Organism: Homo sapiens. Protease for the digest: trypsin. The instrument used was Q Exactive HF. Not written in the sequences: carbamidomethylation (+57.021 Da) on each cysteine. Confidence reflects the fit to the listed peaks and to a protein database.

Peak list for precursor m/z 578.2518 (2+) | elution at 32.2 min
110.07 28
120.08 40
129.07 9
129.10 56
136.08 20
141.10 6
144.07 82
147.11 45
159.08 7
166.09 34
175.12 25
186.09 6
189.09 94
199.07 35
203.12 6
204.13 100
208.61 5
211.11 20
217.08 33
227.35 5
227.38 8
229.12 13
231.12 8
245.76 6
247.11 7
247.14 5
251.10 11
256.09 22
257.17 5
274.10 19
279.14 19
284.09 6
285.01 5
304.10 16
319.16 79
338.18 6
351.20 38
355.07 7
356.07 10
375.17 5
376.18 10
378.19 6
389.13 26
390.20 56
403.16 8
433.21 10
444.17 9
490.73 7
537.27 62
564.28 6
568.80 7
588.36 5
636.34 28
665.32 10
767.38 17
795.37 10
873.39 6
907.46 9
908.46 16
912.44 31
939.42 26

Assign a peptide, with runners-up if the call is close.
- DTGDMVFAN[Deamidated]GK	secure

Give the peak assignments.
y1 at 147.11 | y2 at 204.13 | y3 at 319.16 | y4 at 390.20 | y5 at 537.27 | y6 at 636.34 | y7 at 767.38 | y9 at 939.42 | b2 at 217.08 | b3 at 274.10 | b4 at 389.13 | y1-H2O at 129.10 | b2-H2O at 199.07 | b3-H2O at 256.09 | a2 at 189.09 | int. TG at 159.08 | int. MV-CO at 203.12 | int. MV at 231.12 | int. VF at 247.14 | int. GDM at 304.10 | int. GDMV at 403.16 | int. VFAN[Deamidated] at 433.21 | imm(F) at 120.08